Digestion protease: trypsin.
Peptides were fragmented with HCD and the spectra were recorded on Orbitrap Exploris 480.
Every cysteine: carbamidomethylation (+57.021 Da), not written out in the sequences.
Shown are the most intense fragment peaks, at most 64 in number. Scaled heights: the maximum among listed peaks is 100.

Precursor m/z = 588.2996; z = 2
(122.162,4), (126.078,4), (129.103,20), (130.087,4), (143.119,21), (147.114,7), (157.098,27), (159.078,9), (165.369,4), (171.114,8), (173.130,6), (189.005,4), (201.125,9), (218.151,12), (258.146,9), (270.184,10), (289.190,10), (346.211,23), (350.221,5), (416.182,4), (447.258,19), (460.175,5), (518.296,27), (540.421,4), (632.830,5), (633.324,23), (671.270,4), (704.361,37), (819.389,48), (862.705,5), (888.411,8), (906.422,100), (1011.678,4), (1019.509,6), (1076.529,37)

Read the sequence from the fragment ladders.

The precursor sits at m/z 588.2996 with charge 2+, so the neutral mass is 1174.585 Da.

Reading from the C-terminal end, the y series starts at water plus a proton (19.018):
y1 147.114: +128.096 = K
y2 218.151: +71.037 = A
y3 289.190: +71.039 = A
y4 346.211: +57.021 = G
y5 447.258: +101.047 = T
y6 518.296: +71.038 = A
y7 633.324: +115.028 = D
y8 704.361: +71.037 = A
y9 819.389: +115.028 = D
y10 906.422: +87.033 = S
y11 1019.509: +113.087 = L/I
y12 1076.529: +57.020 = G
Last y ion to MH+: 99.06 = V

From a start of one proton (1.007), the b ions read from the N-terminal end:
b 157.098: +156.091 = tentatively R, or G + V, order unknown
b 270.184: +113.086 = L/I

The match is the peptide VGLSDADATGAAK. Its calculated mass is 1174.583 Da. Caveat: nothing in these steps tells L from I.

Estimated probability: 99%
Assignments: y10 = 906.422 | y9 = 819.389 | y12 = 1076.529 | y8 = 704.361 | b2 = 157.098 | y6 = 518.296 | y4 = 346.211 | y7 = 633.324 | int GL-28 = 143.119 | a2 = 129.103 | y5 = 447.258 | y2 = 218.151 | b3 = 270.184 | y3 = 289.190 | y2-17 = 201.125 | int TG = 159.078 | int GLS = 258.146 | y10-18 = 888.411 | int GL = 171.114 | y1 = 147.114 | y11 = 1019.509 | y1-17 = 130.087